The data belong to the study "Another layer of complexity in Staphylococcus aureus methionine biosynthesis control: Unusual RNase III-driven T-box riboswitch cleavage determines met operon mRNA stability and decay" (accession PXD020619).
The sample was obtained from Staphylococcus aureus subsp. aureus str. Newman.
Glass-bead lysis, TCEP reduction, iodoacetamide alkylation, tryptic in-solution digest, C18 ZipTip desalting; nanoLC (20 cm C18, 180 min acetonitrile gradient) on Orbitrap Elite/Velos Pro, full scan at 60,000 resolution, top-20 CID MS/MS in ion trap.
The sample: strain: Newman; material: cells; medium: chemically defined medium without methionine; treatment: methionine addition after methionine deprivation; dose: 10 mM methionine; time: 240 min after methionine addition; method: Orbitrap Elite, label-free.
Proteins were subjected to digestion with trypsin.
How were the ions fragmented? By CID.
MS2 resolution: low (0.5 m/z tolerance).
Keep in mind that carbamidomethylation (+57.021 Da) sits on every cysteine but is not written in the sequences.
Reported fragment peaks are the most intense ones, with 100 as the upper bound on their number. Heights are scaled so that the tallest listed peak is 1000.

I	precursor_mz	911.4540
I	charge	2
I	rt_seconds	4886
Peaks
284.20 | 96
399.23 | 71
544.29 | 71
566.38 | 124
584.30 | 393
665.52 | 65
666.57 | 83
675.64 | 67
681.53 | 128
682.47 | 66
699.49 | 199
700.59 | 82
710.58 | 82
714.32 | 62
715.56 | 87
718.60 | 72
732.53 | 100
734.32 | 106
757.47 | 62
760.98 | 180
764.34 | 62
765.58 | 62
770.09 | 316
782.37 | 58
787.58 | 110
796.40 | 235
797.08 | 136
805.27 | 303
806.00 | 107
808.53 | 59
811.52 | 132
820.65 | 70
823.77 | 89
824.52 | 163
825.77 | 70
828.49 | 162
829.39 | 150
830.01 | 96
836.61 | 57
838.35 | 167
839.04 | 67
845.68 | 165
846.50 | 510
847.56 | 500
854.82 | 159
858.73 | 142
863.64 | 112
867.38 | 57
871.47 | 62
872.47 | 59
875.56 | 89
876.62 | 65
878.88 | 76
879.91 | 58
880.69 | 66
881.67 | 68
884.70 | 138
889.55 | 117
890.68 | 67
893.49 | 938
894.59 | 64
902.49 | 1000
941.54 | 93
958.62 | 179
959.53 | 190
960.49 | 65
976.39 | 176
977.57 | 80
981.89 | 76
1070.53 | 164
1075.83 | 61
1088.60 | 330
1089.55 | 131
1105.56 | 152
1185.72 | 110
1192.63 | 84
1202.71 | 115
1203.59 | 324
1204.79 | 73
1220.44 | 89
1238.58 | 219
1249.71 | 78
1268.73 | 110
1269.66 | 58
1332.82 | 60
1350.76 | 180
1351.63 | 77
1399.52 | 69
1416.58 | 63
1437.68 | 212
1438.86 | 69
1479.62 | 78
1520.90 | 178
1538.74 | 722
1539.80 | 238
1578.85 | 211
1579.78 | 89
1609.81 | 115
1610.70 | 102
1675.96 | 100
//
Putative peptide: IVATSFDEIFDGKDHK
Confidence: 99%
PTMs: none
Matched intensity: 49%
Cleavages seen: 12 of 15
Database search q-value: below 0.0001
Observed mass: 1820.893 Da
Stretches of unproven order: I1-V2, G12-K13, D14-H15
Peaks accounted for: p-H2O^2 (902.49) | y(13) (1538.74) | y(7) (846.50) | y(5) (584.30) | y(9) (1088.60) | y(10) (1203.59) | y(13)^2 or b(14)^2 (770.09) | y(14)^2 (805.27) | y(13) isotope (1539.80) | b(11) (1238.58) | y(12) (1437.68) | y(6) (699.49) | y(8) (959.53) | y(11) (1350.76) | y(13)-H2O^2 or b(14)-H2O^2 (760.98) | b(9) (976.39) | y(9)-H2O (1070.53) | y(7)-H2O (828.49) | b(10)-H2O (1105.56) | y(9) isotope (1089.55) | y(5)-H2O (566.38) | y(14) (1609.81) | b(7) (734.32) | y(14) isotope (1610.70) | b(15) (1675.96) | y(2) or b(3) (284.20) | y(8)-H2O (941.54) | y(6) isotope (700.59) | b(9) isotope (977.57) | y(11) isotope (1351.63) | y(10) isotope (1204.79) | y(3) (399.23) | y(12) isotope (1438.86) | y(8) isotope (960.49)